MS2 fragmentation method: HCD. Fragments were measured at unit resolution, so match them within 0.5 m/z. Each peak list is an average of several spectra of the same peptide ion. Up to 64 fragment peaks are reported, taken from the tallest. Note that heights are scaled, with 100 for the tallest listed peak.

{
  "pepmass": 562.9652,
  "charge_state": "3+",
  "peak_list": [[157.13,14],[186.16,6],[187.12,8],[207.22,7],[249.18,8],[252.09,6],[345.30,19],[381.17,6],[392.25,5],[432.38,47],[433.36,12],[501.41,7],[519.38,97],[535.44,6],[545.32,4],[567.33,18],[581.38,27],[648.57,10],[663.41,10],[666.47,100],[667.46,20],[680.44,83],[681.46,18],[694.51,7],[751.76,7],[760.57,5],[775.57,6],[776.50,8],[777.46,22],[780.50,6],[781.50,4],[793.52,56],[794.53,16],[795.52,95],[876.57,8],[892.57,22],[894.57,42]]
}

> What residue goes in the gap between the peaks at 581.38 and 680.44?
The distance between the peaks is 99.06, which fits the residue mass of valine (V), 99.07.

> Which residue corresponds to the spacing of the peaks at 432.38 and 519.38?
Delta = 87.00; match: serine (S) (residue mass 87.03).

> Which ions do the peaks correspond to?
157.13 [y1-H2O] | 345.30 [y3] | 432.38 [y4] | 433.36 [y4 13C] | 501.41 [y5-H2O] | 519.38 [y5] | 581.38 [b5] | 666.47 [y6] | 667.46 [y6 13C] | 680.44 [b6] | 681.46 [b6 13C] | 775.57 [b7-H2O] | 776.50 [b7-NH3] | 777.46 [y7-H2O] | 793.52 [b7] | 794.53 [b7 13C] | 795.52 [y7] | 876.57 [y8-H2O] | 892.57 [b8] | 894.57 [y8]

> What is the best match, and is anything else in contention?
LSEHNVLVEFSSVAR
Estimated probability: 0.99
Other contenders: none found

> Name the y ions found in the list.
y3, y4, y5, y6, y7 and y8.

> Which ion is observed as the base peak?
m/z 666.47 represents y6, namely the last 6 residues (FSSVAR), charge 1+.